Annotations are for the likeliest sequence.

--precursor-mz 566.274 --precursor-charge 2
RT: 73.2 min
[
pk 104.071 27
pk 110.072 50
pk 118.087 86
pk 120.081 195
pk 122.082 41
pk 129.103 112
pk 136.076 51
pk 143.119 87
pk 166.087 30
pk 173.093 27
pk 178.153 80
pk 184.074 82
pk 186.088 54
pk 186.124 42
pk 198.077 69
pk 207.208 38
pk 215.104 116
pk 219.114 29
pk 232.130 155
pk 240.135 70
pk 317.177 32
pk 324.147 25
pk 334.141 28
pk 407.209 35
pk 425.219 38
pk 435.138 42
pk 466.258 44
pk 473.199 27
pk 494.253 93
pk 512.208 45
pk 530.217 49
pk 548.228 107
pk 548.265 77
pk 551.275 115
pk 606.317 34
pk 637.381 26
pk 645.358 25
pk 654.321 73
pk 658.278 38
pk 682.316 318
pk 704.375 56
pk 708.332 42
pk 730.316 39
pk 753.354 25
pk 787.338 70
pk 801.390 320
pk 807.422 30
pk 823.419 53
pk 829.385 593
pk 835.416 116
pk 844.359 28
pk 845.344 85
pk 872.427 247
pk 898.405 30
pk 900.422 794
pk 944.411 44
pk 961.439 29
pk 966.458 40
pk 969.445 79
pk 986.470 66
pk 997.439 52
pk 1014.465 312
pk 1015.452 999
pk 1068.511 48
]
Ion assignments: 118.087 is y1; 232.130 is y2; 961.439 is y8; 494.253 is b4; 551.275 is b5; 682.316 is b6; 829.385 is b7; 900.422 is b8; 1014.465 is b9; 215.104 is y2-NH3; 944.411 is y8-NH3; 997.439 is b9-NH3; 143.119 is a2; 466.258 is a4; 654.321 is a6; 801.390 is a7; 872.427 is a8; 986.470 is a9; 186.088 is internal AN; 219.114 is internal FA; 324.147 is internal WH; 473.199 is internal HGMF; 512.208 is internal WHGM; 110.072 is imm(H); 120.081 is imm(F)
Suggested sequence: GLWHGMFANV - almost certain
Elemental formula: C53H74N14O12S; Calculated monoisotopic mass: 1130.5331 Da; Share of listed intensity explained: 57%; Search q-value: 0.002; Protein match: Disco-interacting protein 2 homolog B (DIP2B, Q9P265); Measured neutral mass: 1130.533 Da; Order taken from the database: G1-L2, W3-H4

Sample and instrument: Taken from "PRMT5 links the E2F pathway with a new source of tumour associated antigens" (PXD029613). This one is from Homo sapiens. Experimental condition: strain: HCT116; material: colon cancer cells. The workflow contained no protease digestion step. Note that the instrument was Orbitrap Fusion Lumos.